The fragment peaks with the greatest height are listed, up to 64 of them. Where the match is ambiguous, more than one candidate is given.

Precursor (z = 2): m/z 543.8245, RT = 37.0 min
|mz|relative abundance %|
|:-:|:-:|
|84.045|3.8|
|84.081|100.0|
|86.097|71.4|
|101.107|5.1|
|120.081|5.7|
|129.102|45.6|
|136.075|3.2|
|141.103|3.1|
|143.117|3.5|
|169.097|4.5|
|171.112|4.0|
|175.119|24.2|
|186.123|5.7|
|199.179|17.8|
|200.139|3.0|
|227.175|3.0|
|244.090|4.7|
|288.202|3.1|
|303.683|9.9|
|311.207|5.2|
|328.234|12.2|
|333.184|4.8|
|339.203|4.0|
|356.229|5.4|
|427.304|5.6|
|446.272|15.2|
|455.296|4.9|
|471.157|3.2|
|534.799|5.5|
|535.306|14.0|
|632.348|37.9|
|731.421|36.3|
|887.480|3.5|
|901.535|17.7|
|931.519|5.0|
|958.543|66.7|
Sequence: KGGIVWLASR
ID confidence: high, 99%
Molecular formula: C50H83N15O12; Precursor error: -0.1 ppm; Explained intensity: 78%; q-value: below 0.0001; Neutral mass: 1085.634 Da; Order not shown by the fragments: G3-I4, A8-S9
Identified fragments:
175.12,y1
333.18,y3
446.27,y4
632.35,y5
731.42,y6
901.54,y8
958.54,y9
186.12,b2
356.23,b4
455.30,b5
169.10,b2-NH3
339.20,b4-NH3
101.11,a1
328.23,a4
427.30,a5
535.31,prec-NH3++
143.12,internal-GI-CO
171.11,internal-GI
84.08,imm K-NH3
86.10,imm L/I

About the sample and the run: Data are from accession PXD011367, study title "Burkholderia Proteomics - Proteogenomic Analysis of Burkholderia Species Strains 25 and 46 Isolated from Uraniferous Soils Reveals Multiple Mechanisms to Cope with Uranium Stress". Derived from Burkholderia sp. H5.7(2011). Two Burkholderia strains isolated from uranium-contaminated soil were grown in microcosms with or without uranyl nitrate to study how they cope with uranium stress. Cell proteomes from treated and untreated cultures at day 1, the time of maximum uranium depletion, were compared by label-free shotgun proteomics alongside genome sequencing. Sample details: strain: SRS-46; genome: SAMN08567954; material: cells; treatment: untreated (no uranium); dose: 0 µM uranium; time: 1 day; medium: 4 M medium with 0.04% yeast extract. For digestion, trypsin was used. Instrument = Q Exactive.